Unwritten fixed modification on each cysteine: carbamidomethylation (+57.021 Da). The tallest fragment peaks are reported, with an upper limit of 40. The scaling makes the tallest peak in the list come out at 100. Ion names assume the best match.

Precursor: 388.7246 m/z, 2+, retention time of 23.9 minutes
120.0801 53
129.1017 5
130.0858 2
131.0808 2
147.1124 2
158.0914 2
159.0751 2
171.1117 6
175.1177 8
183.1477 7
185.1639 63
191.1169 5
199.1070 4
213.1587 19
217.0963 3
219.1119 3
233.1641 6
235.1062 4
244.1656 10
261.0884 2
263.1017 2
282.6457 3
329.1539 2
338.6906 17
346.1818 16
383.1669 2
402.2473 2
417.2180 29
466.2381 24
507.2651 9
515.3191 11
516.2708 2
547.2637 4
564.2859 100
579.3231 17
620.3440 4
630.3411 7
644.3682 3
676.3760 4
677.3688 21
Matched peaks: {"y1 +R": 175.1177, "y3 +GN": 346.1818, "y4 +A": 417.2180, "y5 +F": 564.2859, "y5^2+": 282.6457, "y6 +L": 677.3688, "b2 +VL": 213.1587, "y1-NH3": 158.0914, "y3-NH3": 329.1539, "y5-NH3": 547.2637, "a2": 185.1639, "FA-CO internal": 191.1169, "FA internal": 219.1119, "imm. F": 120.0801}
Ranked matches:
1. VLFAGNR (confidence 98%)
Formula: C35H57N11O9; Theoretical neutral mass: 775.4341 Da; Error: +0.7 ppm; Intensity explained: 67%; Bond coverage: 5 of 6; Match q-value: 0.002; From protein: Coronin-7 (pod-1, K8ESK9); Residues: 266-272; Organism: Caenorhabditis elegans; Precursor neutral mass: 775.435 Da; Stretches of unproven order: G5-N6

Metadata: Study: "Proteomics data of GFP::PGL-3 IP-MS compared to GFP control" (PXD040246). The sample material stems from Caenorhabditis elegans. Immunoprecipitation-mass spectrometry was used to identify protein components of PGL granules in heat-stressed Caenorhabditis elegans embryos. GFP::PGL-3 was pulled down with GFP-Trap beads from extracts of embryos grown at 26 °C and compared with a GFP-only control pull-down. Enzyme used for proteolysis: trypsin. Fragment spectra were generated by HCD and measured on Orbitrap Exploris 480.